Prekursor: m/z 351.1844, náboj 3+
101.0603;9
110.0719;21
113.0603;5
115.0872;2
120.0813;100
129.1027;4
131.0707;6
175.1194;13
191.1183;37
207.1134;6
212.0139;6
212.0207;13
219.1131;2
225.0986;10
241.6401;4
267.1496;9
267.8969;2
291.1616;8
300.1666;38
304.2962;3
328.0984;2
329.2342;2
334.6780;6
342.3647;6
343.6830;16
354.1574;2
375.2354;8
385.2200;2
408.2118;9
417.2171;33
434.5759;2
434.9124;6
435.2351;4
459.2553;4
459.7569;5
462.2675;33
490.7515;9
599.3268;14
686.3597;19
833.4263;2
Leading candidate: AFFSHSSLR (high, 99%)
Precursor error: +6.4 ppm | Matched intensity: 78% | Backbone bonds with an ion: 7 of 8 | Protein: Zinc finger protein 490 (ZNF490, Q9ULM2) | Neutral mass: 1050.531 Da | Stretches of unproven order: S7-L8
Matched peaks: 120.08 F immonium, 300.17 y5 2+, 191.12 a2, 462.27 y4, 417.22 y7 2+, 110.07 H immonium, 686.36 y6, 343.68 y6 2+, 599.33 y5, 175.12 y1, 225.10 internal SH, 408.21 y7-H2O 2+, 490.75 y8 2+, 291.16 y5-H2O 2+, 375.24 y3, 334.68 y6-H2O 2+, 833.43 y7, 219.11 b2

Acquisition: This one is from Homo sapiens. The sample: strain: U2OS; material: cells; method: Q Exactive HF; fraction: F6. The proteins were cleaved with trypsin. Fragmentation = HCD.